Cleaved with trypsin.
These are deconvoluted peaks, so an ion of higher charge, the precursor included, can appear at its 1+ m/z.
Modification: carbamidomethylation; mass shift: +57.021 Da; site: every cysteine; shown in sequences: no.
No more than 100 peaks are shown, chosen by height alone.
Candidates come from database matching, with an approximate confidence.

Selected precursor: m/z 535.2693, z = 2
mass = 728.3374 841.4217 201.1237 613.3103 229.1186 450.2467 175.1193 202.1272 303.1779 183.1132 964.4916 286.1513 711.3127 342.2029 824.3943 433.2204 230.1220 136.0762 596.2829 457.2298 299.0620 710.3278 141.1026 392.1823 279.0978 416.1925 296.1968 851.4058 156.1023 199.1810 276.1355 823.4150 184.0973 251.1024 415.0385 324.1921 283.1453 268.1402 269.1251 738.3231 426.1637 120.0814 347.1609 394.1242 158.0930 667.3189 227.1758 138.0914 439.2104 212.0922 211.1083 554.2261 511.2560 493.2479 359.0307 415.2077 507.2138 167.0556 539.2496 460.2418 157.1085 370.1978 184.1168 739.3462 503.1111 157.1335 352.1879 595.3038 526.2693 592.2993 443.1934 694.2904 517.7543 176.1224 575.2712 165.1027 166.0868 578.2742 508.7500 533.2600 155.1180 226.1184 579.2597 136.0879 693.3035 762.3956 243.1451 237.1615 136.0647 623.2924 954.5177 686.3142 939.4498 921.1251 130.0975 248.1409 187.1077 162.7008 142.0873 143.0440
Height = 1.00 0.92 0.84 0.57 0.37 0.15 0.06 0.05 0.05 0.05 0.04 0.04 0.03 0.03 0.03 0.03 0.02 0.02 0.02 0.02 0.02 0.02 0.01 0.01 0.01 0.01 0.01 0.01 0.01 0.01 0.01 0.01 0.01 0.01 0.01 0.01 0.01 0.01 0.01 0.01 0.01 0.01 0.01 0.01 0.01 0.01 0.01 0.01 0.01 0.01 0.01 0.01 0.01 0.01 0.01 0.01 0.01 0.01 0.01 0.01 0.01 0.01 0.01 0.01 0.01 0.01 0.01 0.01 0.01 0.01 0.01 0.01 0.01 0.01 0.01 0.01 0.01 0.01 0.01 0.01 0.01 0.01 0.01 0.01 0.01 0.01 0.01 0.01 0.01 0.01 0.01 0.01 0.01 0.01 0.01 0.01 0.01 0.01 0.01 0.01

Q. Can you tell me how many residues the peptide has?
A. The peptide is 8 residues long.

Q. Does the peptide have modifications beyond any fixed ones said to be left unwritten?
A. None to report.

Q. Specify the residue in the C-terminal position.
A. Residue: arginine (R).

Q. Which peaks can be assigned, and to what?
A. 175.1193 (y1), 303.1779 (y2), 450.2467 (y3), 613.3103 (y4), 728.3374 (y5), 841.4217 (y6), 229.1186 (b2), 342.2029 (b3), 457.2298 (b4), 157.1085 (y1-H2O), 158.0930 (y1-NH3), 286.1513 (y2-NH3), 433.2204 (y3-NH3), 595.3038 (y4-H2O), 596.2829 (y4-NH3), 710.3278 (y5-H2O), 711.3127 (y5-NH3), 823.4150 (y6-H2O), 824.3943 (y6-NH3), 211.1083 (b2-H2O), 324.1921 (b3-H2O), 201.1237 (a2), 526.2693 (prec-H2O++), 199.1810 (int(LL-CO)), 227.1758 (int(LL)), 248.1409 (int(FQ-CO)), 251.1024 (int(DY-CO)), 276.1355 (int(FQ)), 279.0978 (int(DY)), 392.1823 (int(LDY)), 426.1637 (int(DYF)), 539.2496 (int(LDYF)), 554.2261 (int(DYFQ)), 120.0814 (immonium F), 136.0762 (immonium Y), 176.1224 (y1 13C), 202.1272 (a2 13C), 230.1220 (b2 13C)

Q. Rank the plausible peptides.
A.
#1 DLLDYFQR | confident, 99%

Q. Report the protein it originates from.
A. Atlastin-like isoform X1 (LOC113501762, A0A7E5WDP5, Trichoplusia ni), residues 307 to 314.

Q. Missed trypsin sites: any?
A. There are none.